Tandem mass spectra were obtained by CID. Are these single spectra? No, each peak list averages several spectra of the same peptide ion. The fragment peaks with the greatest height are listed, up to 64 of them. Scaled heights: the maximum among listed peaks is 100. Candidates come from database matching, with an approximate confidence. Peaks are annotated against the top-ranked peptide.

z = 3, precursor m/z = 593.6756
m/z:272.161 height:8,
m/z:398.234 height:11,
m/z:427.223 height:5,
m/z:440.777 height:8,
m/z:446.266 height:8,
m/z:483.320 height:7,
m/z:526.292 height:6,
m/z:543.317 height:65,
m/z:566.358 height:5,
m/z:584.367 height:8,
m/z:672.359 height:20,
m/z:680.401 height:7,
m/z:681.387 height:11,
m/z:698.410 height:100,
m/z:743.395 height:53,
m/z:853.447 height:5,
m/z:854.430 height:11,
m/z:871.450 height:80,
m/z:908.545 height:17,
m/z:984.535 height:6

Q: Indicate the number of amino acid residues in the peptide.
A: It has 17 residues.

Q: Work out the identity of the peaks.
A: {"446.266": "y4", "543.317": "y5", "272.161": "y5++", "672.359": "y6", "743.395": "y7", "871.450": "y8", "984.535": "y9", "483.320": "b5", "584.367": "b6", "698.410": "b7", "398.234": "b8++", "908.545": "b9", "526.292": "y5-NH3", "853.447": "y8-H2O", "854.430": "y8-NH3", "427.223": "y8-H2O++", "566.358": "b6-H2O", "680.401": "b7-H2O", "681.387": "b7-NH3"}

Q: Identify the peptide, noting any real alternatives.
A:
#1 KLIGATNPLQAEPGTIR	near certain